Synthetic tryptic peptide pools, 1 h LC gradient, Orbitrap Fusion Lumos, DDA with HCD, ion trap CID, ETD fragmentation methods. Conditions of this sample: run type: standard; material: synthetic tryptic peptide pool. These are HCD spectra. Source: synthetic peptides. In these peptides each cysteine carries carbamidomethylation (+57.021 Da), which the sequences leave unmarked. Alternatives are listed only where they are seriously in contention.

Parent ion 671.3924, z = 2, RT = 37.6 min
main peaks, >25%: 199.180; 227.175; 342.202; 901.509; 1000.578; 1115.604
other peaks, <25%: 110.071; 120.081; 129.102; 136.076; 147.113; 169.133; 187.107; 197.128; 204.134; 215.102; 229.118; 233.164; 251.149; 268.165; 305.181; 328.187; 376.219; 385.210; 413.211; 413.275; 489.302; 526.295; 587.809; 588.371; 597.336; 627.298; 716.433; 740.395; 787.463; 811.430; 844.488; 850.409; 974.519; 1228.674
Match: LLDVGGAQVLATGK
Assignment confidence: 99%
Mods: none | Monoisotopic mass: 1340.7664 Da | Intensity explained: 85% | Cleavages seen: 12 of 13 | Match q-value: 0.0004 | Specificity: one end was not made by the enzyme | Stretches of unproven order: none
Matched peaks:
| m/z | ion |
|---|---|
| 147.113 | y1 |
| 204.134 | y2 |
| 305.181 | y3 |
| 376.219 | y4 |
| 489.302 | y5 |
| 588.371 | y6 |
| 716.433 | y7 |
| 787.463 | y8 |
| 844.488 | y9 |
| 901.509 | y10 |
| 1000.578 | y11 |
| 1115.604 | y12 |
| 227.175 | b2 |
| 342.202 | b3 |
| 129.102 | y1-H2O |
| 187.107 | y2-NH3 |
| 199.180 | a2 |
| 215.102 | internal DV |
| 229.118 | internal LD |
| 328.187 | internal LDV |
| 385.210 | internal LDVG |